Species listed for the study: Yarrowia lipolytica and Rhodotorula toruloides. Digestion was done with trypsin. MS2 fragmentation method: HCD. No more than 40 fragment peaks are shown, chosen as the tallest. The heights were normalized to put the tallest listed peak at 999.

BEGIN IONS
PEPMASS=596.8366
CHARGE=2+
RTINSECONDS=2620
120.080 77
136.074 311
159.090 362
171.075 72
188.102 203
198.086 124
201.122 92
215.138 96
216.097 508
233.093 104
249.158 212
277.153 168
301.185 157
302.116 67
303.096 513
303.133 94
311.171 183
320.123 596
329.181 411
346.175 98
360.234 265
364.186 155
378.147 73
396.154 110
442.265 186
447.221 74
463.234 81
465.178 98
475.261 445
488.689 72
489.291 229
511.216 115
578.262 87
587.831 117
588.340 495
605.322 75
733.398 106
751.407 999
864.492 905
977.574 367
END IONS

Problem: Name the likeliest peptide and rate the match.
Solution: NTLLYIN(deam)GRK
Reliability: very high, 98%

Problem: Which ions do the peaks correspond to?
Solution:
136.074 Imm-Y
188.102 a2
198.086 b2-H2O
215.138 internal-TL
216.097 b2
249.158 internal-LY-CO
277.153 internal-LY
301.185 a3
311.171 b3-H2O
329.181 b3
360.234 y3
442.265 b4
475.261 y4
489.291 y8²⁺
587.831 parent-H2O²⁺
588.340 y5
605.322 b5
751.407 y6
864.492 y7
977.574 y8

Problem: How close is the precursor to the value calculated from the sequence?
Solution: Using the theoretical m/z of 596.8379, one obtains an error of -2.1 ppm.

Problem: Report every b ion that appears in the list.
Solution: b2, b3, b4 and b5.